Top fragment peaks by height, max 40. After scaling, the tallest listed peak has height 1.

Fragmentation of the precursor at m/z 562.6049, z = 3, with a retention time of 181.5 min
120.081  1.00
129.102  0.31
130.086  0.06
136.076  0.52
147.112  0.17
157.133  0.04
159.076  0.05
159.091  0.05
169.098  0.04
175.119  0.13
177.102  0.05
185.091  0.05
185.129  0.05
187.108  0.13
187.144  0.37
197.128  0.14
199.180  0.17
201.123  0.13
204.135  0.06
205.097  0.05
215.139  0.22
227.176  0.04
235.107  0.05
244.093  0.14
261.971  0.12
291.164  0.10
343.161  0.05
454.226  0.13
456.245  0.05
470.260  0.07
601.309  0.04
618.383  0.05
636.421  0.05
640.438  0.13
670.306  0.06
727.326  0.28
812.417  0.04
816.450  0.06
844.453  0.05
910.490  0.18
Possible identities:
#1 IIQDVQDFGSEYSGK - very strong
Modified residues: none
Precursor mass error: -0.9 ppm
Explained intensity: 64%
Bond coverage: 9 of 14
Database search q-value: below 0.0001
Source protein: Thioredoxin domain-containing protein (TRIADDRAFT_60230, B3S7N1)
Location: 211-225
Order not fixed by the main ion series: Q3-D4, V5-D7, S10-E11
Matched peaks:
120.081  1.00 F immonium
129.102  0.31 y1-H2O
130.086  0.06 y1-NH3
136.076  0.52 Y immonium
147.112  0.17 y1
157.133  0.04 unknown
159.076  0.05 unknown
159.091  0.05 unknown
169.098  0.04 unknown
175.119  0.13 unknown
177.102  0.05 int. FG-CO
185.091  0.05 unknown
185.129  0.05 unknown
187.108  0.13 y2-NH3
187.144  0.37 unknown
197.128  0.14 unknown
199.180  0.17 a2
201.123  0.13 unknown
204.135  0.06 y2
205.097  0.05 int. FG
215.139  0.22 unknown
227.176  0.04 b2
235.107  0.05 unknown
244.093  0.14 int. QD
261.971  0.12 unknown
291.164  0.10 y3
343.161  0.05 int. QDV
454.226  0.13 y4
456.245  0.05 int. IQDV
470.260  0.07 b4
601.309  0.04 unknown
618.383  0.05 unknown
636.421  0.05 unknown
640.438  0.13 unknown
670.306  0.06 y6
727.326  0.28 y7
812.417  0.04 b7
816.450  0.06 unknown
844.453  0.05 unknown
910.490  0.18 unknown

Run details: The analysed material came from Trichoplax sp. H2. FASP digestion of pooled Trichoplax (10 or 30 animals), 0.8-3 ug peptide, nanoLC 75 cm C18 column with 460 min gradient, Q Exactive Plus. Sample details: material: whole animals. The proteins were cleaved with trypsin. Precursor fragmentation: HCD.